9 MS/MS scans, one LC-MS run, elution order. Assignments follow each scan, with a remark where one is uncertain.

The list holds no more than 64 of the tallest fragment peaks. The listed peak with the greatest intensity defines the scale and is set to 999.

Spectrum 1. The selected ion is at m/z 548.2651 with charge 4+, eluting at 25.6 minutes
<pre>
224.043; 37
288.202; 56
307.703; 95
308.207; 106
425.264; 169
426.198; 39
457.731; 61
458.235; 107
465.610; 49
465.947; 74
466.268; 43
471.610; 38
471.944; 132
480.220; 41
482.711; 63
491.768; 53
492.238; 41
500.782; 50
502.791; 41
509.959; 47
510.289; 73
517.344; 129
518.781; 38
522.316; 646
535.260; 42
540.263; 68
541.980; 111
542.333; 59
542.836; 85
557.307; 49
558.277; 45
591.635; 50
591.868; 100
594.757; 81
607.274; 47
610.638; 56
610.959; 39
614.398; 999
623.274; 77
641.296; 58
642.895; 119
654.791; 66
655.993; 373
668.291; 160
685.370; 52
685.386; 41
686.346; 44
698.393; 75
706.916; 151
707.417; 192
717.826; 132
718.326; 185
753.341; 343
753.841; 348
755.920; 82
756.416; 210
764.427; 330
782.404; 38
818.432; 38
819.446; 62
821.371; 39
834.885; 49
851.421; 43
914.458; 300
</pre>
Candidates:
1. SHHGEEERPEFVAYPHLR [highly likely, 90%]
Calculated monoisotopic mass: 2189.0402 Da | Source protein: Cytochrome c oxidase subunit 6A1, mitochondrial (COX6A1, P13182) | Residues: 61-78
Identified fragments:
288.202: y2
425.264: y3
522.316: y4
594.757: b10^2
655.993: y16^3
668.291: b11^2
685.386: y5
717.826: b12^2
718.326: b12^2+i
753.341: b13^2
753.841: b13^2+i
756.416: y6
834.885: b14^2

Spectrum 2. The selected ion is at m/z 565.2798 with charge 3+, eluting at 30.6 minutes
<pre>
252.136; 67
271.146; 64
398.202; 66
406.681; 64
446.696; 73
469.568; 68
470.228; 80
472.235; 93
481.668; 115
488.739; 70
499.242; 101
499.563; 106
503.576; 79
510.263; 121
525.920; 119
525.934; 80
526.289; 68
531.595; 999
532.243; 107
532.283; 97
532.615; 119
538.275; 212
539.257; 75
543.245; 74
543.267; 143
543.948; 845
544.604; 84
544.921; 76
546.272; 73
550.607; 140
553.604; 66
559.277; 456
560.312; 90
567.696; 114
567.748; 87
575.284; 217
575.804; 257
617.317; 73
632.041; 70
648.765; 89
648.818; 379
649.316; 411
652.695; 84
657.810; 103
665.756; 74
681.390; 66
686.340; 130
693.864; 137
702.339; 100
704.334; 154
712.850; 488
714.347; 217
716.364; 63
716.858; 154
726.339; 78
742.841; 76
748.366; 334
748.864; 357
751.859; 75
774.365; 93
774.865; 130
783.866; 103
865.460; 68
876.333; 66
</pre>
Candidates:
1. TPAQFDAEELRAAM[+15.9949]K [highly likely, 90%]
Calculated monoisotopic mass: 1692.8141 Da
Identified fragments:
252.136: b3-H2O
398.202: b4
531.595: y14^3
543.948: prec-CH4SO^3
559.277: prec-H2O^3
575.284: y10^2
648.818: y11^2
649.316: y11^2+i
704.334: y12-NH3^2
712.850: y12^2
716.364: y13-CH4SO^2
748.366: y13^2
748.864: y13^2+i
774.365: b14^2
774.865: b14^2+i

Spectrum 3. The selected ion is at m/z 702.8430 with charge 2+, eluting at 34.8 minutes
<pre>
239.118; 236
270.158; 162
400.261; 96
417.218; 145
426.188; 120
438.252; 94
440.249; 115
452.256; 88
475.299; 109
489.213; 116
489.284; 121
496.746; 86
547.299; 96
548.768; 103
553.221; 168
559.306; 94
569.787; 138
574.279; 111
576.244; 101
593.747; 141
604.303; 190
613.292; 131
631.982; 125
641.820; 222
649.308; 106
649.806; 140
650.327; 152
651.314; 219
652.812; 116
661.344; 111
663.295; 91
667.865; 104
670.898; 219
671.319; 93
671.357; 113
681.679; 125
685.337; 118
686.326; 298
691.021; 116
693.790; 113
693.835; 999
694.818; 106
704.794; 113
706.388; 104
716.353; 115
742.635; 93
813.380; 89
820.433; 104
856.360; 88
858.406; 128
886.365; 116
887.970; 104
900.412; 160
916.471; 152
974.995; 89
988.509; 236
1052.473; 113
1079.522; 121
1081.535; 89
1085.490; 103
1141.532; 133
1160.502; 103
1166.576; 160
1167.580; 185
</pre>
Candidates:
1. THSYSIFSYATK [highly likely, 90%]
Calculated monoisotopic mass: 1403.6721 Da | Source protein: Pentraxin family member (CRP, C4T8B4) | Residues: 65-76
Identified fragments:
239.118: b2
489.213: b4
576.244: b5
671.319: b6-H2O
693.835: prec-H2O^2
716.353: y6
916.471: y8
1079.522: y9
1166.576: y10
1167.580: y10+i

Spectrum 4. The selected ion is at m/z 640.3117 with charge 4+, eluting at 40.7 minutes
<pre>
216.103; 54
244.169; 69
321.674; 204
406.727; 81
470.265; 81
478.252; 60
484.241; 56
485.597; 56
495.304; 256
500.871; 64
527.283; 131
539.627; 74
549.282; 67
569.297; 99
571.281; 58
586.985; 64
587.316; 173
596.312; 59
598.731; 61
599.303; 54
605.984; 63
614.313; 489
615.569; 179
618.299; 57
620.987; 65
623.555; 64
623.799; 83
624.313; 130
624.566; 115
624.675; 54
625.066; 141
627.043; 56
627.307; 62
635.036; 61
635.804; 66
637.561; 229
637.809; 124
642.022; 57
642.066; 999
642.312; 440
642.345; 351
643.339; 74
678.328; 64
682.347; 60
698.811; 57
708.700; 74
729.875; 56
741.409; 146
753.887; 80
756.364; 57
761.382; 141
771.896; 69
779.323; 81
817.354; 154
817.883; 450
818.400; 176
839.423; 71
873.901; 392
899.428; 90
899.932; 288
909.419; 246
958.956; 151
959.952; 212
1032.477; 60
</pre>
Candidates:
1. RQPIM[+15.9949]VALGQHEEEYFSGPEPK [highly likely, 90%]
Calculated monoisotopic mass: 2557.2271 Da | Source protein: Polyunsaturated fatty acid lipoxygenase ALOX15 (ALOX15, P27479) | Residues: 600-621
Identified fragments:
244.169: y2
321.674: b5^2
406.727: b7^2
470.265: y4
495.304: b4
527.283: y5
596.312: y6-H2O
614.313: y6
624.313: prec-CH4SO^4
624.566: prec-CH4SO^4+i
635.804: prec-H2O^4
642.345: b5
741.409: b6
761.382: y7
817.354: y14^2
873.901: y15^2
899.428: b15^2
909.419: y16^2
958.956: y17^2
1032.477: y18^2

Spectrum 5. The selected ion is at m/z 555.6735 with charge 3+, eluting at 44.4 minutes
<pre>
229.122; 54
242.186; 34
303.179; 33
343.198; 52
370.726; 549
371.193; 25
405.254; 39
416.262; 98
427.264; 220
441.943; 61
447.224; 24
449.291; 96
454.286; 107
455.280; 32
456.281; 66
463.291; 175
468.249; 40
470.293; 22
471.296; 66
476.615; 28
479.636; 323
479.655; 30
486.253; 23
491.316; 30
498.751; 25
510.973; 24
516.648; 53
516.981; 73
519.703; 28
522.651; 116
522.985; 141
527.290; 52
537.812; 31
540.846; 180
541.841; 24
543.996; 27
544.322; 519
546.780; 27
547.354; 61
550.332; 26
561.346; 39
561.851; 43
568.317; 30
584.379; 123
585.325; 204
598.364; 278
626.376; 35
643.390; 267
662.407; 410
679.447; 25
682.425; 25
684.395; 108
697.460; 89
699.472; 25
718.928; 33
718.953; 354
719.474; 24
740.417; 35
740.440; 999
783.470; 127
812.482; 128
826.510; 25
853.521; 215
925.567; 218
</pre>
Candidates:
1. VEIKDVKLPVQLQR [almost certain, 99%]
Calculated monoisotopic mass: 1663.9985 Da | Source protein: Stomatin (STOM, A0AAA9RSI1) | Residues: 192-205
Identified fragments:
229.122: b2
242.186: IK internal
303.179: y2
343.198: KDV internal
370.726: y6^2
416.262: y3
427.264: y7^2
441.943: y11^3
454.286: b8-H2O^2
456.281: IKDV internal
463.291: b8^2
470.293: b4
471.296: KDVK internal
479.636: y12^3
486.253: EIKD internal
491.316: y8^2
522.651: y13^3
522.985: y13^3+i
527.290: y4-NH3
540.846: y9^2
544.322: y4
561.346: b10^2
561.851: b10^2+i
585.325: b5
598.364: y10^2
643.390: y5
662.407: y11^2
684.395: b6
718.953: y12^2
740.440: y6
783.470: y13^2
812.482: b7
853.521: y7
925.567: b8

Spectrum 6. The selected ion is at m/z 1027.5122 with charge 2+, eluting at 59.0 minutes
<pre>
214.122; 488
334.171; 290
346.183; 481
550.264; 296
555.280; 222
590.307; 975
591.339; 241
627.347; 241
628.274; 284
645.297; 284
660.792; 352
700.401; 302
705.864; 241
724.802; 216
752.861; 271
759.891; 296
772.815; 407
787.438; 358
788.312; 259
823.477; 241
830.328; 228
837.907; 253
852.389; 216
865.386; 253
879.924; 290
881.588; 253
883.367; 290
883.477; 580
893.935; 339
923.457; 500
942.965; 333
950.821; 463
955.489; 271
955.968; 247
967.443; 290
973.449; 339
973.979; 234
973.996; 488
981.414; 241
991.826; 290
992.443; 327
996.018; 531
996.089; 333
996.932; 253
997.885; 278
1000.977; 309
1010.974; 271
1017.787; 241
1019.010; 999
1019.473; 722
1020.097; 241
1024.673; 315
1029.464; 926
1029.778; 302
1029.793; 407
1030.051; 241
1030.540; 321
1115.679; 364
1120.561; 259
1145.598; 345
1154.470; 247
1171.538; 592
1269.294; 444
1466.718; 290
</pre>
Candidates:
1. LPTM[+15.9949]EGPPAFNPPVPFNGR [about even, 60%]
Identified fragments:
346.183: y3
590.307: y5
645.297: b6
883.477: y8
1019.010: prec-NH3^2
1171.538: b11

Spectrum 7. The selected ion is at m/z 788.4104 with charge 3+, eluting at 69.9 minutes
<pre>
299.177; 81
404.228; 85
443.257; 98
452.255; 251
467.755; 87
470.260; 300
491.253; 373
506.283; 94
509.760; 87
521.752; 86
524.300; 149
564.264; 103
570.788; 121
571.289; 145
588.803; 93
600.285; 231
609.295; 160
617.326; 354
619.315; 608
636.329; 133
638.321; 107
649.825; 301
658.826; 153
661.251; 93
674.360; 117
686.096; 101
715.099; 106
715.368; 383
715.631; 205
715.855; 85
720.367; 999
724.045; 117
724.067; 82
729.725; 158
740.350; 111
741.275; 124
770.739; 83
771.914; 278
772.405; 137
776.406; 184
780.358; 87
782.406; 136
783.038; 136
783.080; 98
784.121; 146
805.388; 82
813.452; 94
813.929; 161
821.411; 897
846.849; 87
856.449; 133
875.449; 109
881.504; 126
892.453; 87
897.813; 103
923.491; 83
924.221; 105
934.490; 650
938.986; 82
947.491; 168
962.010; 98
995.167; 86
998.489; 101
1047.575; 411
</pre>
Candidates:
1. ASPTLFGNDINSVLLTTQSQTR [highly likely, 90%]
Calculated monoisotopic mass: 2362.2129 Da | Source protein: Sucrase-isomaltase (SI, E1BGH5) | Residues: 120-141
Identified fragments:
404.228: y3
452.255: b5-H2O
467.755: y8^2
470.260: b5
491.253: y4
524.300: y9^2
617.326: b6
619.315: y5
674.360: b7
720.367: y6
782.406: prec-H2O^3
821.411: y7
934.490: y8
938.986: y17-NH3^2
947.491: y17^2
998.489: b10-H2O
1047.575: y9

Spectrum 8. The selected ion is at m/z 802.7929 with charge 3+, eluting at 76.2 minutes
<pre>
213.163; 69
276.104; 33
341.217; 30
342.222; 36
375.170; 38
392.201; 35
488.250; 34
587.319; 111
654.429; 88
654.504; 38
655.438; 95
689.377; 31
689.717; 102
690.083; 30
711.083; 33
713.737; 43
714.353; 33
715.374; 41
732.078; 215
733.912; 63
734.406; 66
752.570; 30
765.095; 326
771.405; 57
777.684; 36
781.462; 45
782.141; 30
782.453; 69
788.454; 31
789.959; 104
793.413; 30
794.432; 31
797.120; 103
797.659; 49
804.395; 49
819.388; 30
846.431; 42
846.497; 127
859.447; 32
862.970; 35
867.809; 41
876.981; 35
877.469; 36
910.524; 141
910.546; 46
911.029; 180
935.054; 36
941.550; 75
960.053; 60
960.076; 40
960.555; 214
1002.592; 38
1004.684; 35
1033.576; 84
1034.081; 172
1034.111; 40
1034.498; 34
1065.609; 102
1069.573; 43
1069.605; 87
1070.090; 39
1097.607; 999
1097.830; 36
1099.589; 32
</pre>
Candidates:
1. IVGAM[+15.9949]VQIITYRDYLPLVLGR [highly likely, 90%]
Calculated monoisotopic mass: 2405.3505 Da | Source protein: Myeloperoxidase (MPO, A6QPT4) | Residues: 423-443
Identified fragments:
213.163: b2
341.217: b4
375.170: M[+15.9949]VQ internal
488.250: b5
587.319: b6
654.429: y6
715.374: b7
732.078: y19^3
765.095: y20^3
781.462: prec-CH4SO^3
789.959: y13^2
797.120: prec-NH3^3
846.497: y14^2
876.981: b15^2
910.524: y15^2
911.029: y15^2+i
941.550: b9
960.053: y16^2
1033.576: y17^2
1034.081: y17^2+i
1065.609: y19-CH4SO^2
1097.607: y19^2

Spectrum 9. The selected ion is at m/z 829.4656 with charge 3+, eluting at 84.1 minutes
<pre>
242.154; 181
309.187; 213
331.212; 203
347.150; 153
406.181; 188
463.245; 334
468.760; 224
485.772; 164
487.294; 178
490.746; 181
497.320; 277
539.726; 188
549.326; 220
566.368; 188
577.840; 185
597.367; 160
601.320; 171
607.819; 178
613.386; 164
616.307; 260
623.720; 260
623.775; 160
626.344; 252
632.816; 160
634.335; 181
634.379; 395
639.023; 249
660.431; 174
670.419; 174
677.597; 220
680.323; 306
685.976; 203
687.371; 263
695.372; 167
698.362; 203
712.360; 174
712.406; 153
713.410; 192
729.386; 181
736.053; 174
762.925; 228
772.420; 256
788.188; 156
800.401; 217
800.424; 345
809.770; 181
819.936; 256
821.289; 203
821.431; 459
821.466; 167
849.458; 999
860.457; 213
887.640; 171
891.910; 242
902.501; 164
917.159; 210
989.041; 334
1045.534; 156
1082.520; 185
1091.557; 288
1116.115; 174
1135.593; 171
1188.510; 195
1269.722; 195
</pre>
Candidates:
1. SGLPNFLAVALALQELGYQAVGVR [about even, 60%]
Identified fragments:
331.212: y3
601.320: y11-H2O^2
616.307: b6
712.360: b7-NH3
729.386: b7
800.424: b8
849.458: y8

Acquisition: Taxonomy: Bos taurus. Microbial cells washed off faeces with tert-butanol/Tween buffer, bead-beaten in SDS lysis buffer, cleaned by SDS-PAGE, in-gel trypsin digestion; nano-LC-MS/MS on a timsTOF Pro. Experimental condition: material: feces; setting: rewilded free-ranging herd, forest and coastal foraging; extract: microbial cell protein, in-gel tryptic digest. The proteins had been digested by trypsin. Acquisition was done on timsTOF Pro.